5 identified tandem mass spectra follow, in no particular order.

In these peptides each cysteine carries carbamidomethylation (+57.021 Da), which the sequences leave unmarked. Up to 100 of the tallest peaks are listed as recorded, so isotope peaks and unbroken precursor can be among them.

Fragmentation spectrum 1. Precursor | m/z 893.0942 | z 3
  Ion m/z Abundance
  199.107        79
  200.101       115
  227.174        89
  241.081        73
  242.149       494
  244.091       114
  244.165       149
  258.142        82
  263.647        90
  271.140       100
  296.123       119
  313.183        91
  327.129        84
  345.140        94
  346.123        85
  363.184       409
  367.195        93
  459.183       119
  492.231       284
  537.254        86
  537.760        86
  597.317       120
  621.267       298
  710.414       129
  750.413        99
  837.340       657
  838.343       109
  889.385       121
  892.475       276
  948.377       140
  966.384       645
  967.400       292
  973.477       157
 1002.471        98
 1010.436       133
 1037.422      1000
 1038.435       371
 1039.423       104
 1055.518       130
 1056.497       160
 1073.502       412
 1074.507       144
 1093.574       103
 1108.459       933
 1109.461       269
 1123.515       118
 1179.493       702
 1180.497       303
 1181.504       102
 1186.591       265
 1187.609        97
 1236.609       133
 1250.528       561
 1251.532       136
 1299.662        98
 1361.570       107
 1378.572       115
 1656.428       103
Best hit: SSSTNPDTVLALLQAAAAESEEESEK, 99%
Bonds covered: 14 of 25
Ion assignments:
1037.422: y9
1108.459: y10
1179.493: y11
837.340: y7
966.384: y8
1250.528: y12
242.149: internal-LQ
1073.502: b11
363.184: y3
1180.497: y11+i
621.267: y5
492.231: y4
1109.461: y10+i
1186.591: b12
1074.507: b11+i
948.377: y8-18
1251.532: y12+i
889.385: b9
597.317: internal-PDTVLA
459.183: b5-18
1378.572: y13
200.101: internal-QA
244.091: b3-18
838.343: y7+i
1361.570: y13-17
1181.504: y11+2i
271.140: internal-QAA
1299.662: b13
1002.471: b10
345.140: b4-18
313.183: internal-LQA
227.174: internal-LL
346.123: internal-ESE
327.129: internal-NPD
258.142: y2-18

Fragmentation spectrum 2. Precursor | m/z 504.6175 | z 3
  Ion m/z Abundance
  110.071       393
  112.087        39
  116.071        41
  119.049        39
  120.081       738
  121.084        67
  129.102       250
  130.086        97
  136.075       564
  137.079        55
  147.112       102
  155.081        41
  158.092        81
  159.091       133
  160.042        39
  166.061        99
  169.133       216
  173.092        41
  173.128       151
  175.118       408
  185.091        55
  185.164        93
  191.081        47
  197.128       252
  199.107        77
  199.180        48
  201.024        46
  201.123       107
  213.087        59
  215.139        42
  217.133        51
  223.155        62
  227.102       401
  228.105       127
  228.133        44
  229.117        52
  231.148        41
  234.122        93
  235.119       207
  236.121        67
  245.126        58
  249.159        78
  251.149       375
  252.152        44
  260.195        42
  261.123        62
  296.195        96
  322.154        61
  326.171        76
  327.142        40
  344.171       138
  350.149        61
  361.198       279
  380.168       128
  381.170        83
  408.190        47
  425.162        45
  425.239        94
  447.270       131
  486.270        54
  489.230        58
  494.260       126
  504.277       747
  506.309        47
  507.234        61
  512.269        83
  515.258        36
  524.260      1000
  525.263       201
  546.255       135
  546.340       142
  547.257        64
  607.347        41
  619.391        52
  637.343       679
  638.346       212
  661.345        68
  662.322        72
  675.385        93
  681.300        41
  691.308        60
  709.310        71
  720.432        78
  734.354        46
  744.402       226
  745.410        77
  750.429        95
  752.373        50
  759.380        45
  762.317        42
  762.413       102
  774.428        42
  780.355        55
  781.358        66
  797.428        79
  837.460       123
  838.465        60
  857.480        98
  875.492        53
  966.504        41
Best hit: LHPVVESLIYWR, 99%
Bonds covered: 9 of 11
Ion assignments:
524.260: y3
637.343: y4
136.075: immonium Y
175.118: y1
110.071: immonium H
251.149: b2
361.198: y2
197.128: internal-PV
744.402: b7-18
169.133: internal-PV-28
638.346: y4+i
235.119: internal-HP
525.263: y3+i
173.128: internal-SL-28
546.340: b5
344.171: y2-17
159.091: immonium W
447.270: b4
837.460: y6
201.123: internal-SL
762.413: b7
857.480: b8-18
296.195: internal-PVV
750.429: y5
425.239: internal-PVVE
675.385: b6
512.269: internal-PVVES
158.092: y1-17
745.410: b7-18+i
236.121: internal-HP+i
223.155: a2
350.149: internal-YW
322.154: internal-YW-28
507.234: y3-17
838.465: y6+i
137.079: immonium Y+i
875.492: b8
229.117: internal-VE
252.152: b2+i
966.504: y7
112.087: immonium R-17

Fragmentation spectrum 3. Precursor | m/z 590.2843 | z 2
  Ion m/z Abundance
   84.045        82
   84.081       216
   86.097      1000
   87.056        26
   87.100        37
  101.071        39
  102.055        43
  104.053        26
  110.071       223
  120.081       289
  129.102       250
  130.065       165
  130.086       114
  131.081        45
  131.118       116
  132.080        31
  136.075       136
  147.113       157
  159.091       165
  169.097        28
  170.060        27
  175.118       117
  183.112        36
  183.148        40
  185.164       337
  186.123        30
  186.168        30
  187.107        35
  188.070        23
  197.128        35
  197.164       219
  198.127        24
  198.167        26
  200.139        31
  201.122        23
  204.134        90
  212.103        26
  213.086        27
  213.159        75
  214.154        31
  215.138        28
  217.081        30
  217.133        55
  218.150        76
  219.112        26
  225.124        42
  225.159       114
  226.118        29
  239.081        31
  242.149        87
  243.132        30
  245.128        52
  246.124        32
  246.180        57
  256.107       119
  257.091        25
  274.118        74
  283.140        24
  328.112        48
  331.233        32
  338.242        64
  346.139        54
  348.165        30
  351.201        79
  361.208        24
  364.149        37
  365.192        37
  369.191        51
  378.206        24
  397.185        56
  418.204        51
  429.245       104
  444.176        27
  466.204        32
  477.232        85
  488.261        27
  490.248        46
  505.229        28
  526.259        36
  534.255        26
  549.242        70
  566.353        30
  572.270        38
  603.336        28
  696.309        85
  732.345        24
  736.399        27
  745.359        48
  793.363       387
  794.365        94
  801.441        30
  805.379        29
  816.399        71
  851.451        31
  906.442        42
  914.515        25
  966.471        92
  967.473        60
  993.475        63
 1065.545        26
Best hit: WSLPFMGADR, 99%
Bonds covered: 7 of 9
Ion assignments:
86.097: immonium L/I
793.363: y7
120.081: immonium F
159.091: immonium W
256.107: b2-18
175.118: y1
794.365: y7+i
696.309: y6
274.118: b2
549.242: y5
993.475: y9
397.185: y7(2+)
369.191: b3-18
418.204: y4
906.442: y8
87.100: immonium L/I+i
246.124: a2
104.053: immonium M

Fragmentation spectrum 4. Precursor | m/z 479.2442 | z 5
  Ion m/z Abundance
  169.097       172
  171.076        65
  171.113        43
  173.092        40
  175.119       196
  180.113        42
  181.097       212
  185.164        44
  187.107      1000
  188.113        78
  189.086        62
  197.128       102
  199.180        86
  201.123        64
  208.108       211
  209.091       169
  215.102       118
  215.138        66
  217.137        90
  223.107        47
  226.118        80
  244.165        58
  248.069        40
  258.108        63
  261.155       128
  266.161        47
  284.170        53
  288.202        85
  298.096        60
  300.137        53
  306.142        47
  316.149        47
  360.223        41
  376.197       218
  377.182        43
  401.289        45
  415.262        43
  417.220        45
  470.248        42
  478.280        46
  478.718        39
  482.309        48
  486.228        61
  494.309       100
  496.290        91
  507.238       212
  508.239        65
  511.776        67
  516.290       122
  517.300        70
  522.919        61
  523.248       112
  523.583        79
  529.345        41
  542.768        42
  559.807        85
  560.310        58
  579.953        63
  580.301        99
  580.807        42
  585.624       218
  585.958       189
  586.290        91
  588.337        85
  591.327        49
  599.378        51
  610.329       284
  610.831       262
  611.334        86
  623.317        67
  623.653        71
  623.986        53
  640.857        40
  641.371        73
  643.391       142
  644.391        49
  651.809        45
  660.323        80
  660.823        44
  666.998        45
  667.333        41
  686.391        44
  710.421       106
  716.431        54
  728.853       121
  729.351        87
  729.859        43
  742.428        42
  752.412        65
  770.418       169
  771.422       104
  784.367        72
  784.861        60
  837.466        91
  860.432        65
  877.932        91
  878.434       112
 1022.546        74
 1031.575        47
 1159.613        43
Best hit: QPPAMIGLQHCHGQGHNQLIR, 99%
Bonds covered: 14 of 20
Ion assignments:
585.624: y15(3+)
376.197: b4-18
507.238: b5-18
208.108: b2-18
175.119: y1
585.958: y15(3+)+i
209.091: b2-17
643.391: y5
728.853: y12(2+)
878.434: y15(2+)+i
580.301: y10(2+)
877.932: y15(2+)
586.290: y15(3+)+2i
837.466: y7
729.351: y12(2+)+i
288.202: y2
226.118: b2
660.323: y11(2+)
1022.546: y9
784.367: y13-17(2+)
623.653: y16(3+)+i
511.776: y9(2+)
623.317: y16(3+)
508.239: b5-18+i
300.137: internal-PAM
623.986: y16(3+)+2i
644.391: y5+i
306.142: b3-17
666.998: y17(3+)
401.289: y3
651.809: y11-17(2+)
660.823: y11(2+)+i
1159.613: y10
377.182: b4-17
729.859: y12(2+)+2i
580.807: y10(2+)+i
529.345: y4
667.333: y17(3+)+i

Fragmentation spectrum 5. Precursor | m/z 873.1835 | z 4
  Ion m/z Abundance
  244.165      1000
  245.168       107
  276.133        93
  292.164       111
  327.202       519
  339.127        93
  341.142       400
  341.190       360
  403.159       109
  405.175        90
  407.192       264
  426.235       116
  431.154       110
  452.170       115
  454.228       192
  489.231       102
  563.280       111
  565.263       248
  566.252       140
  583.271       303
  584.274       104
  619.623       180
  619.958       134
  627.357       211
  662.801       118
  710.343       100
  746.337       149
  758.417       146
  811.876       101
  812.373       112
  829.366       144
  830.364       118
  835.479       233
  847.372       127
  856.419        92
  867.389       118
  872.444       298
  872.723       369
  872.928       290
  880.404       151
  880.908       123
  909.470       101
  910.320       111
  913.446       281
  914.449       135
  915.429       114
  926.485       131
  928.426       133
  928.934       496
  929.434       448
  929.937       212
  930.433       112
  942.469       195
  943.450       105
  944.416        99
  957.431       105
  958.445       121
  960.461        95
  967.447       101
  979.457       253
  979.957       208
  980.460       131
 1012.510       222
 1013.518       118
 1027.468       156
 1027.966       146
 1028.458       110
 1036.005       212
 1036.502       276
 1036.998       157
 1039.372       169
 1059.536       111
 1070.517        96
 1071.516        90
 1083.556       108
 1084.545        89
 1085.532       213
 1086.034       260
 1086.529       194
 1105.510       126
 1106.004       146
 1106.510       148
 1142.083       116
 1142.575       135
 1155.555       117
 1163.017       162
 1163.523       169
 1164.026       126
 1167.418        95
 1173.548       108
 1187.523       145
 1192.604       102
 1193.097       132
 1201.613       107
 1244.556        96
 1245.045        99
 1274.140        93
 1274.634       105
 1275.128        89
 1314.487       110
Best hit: VVQPENFEYTIVITPHSGEEHAVGNDTGKHGK, 99%
Bonds covered: 16 of 31
Ion assignments:
327.202: b3
928.934: y18(2+)
929.434: y18(2+)+i
341.142: internal-PEN
341.190: y3
913.446: y9
1036.502: y20(2+)+i
1086.034: y21(2+)+i
979.457: y19(2+)
1012.510: y10
1085.532: y21(2+)
1036.005: y20(2+)
929.937: y18(2+)+2i
627.357: y6
979.957: y19(2+)+i
1086.529: y21(2+)+2i
454.228: internal-VQPE
619.623: y18(3+)
1036.998: y20(2+)+2i
1027.468: y20-17(2+)
880.404: y17(2+)
1027.966: y20-17(2+)+i
914.449: y9+i
1142.575: y22(2+)+i
619.958: y18(3+)+i
1193.097: y23(2+)+i
980.460: y19(2+)+2i
880.908: y17(2+)+i
1013.518: y10+i
1142.083: y22(2+)
930.433: y18(2+)+3i
812.373: y16(2+)+i
1083.556: y11
1274.634: y24(2+)+i
943.450: b8
1192.604: y23(2+)
811.876: y16(2+)
1274.140: y24(2+)
856.419: y8
1275.128: y24(2+)+2i

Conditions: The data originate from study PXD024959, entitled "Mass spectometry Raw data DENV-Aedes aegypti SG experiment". Organisms in this study: Aedes aegypti and Dengue virus. Proteins were cut into peptides with trypsin.